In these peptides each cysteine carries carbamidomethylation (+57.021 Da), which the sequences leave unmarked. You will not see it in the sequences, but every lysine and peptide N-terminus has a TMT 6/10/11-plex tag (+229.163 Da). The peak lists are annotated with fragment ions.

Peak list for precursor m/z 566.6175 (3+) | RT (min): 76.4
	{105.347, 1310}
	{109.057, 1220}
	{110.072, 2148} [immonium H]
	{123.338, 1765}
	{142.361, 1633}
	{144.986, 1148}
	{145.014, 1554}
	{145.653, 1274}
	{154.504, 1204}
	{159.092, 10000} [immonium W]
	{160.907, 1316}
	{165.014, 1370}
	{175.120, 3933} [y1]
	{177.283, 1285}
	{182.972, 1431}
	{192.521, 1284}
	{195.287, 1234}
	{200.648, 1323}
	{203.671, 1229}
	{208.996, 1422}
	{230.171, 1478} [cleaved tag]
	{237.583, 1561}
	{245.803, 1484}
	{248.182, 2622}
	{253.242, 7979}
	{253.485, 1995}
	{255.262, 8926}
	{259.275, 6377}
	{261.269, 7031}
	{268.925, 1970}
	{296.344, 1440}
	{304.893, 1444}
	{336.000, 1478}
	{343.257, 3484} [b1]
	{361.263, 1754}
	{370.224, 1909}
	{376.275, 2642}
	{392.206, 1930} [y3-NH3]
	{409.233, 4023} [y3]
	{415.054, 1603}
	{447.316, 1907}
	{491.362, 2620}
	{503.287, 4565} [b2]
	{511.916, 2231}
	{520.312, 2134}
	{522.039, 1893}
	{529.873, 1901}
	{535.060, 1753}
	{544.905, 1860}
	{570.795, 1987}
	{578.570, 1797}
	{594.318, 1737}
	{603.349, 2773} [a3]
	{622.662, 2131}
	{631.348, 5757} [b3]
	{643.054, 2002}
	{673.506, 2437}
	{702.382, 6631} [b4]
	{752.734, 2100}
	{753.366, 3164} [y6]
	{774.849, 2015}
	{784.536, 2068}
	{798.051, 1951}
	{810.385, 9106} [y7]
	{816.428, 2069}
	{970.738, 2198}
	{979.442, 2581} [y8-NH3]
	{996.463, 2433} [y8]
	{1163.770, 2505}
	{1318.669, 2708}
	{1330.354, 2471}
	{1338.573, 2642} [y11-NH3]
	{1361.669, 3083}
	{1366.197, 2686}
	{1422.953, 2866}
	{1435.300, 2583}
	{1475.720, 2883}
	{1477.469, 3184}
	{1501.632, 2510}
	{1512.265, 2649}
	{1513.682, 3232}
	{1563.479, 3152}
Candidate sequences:
  ICQAWGSQEPHR (prob. 0.99)
Observed mass: 1696.831 Da

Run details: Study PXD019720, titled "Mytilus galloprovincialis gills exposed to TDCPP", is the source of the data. This one is from Mytilus galloprovincialis. Sample details: run type: fraction series; material: gills; mixed conditions: control, solvent control (acetone) and TDCPP 10 µg/L at 7 and 28 days; extract: high pH reversed-phase peptide fraction; fraction: fraction 8. The digesting enzyme was trypsin. Instrument used: LTQ Orbitrap Elite.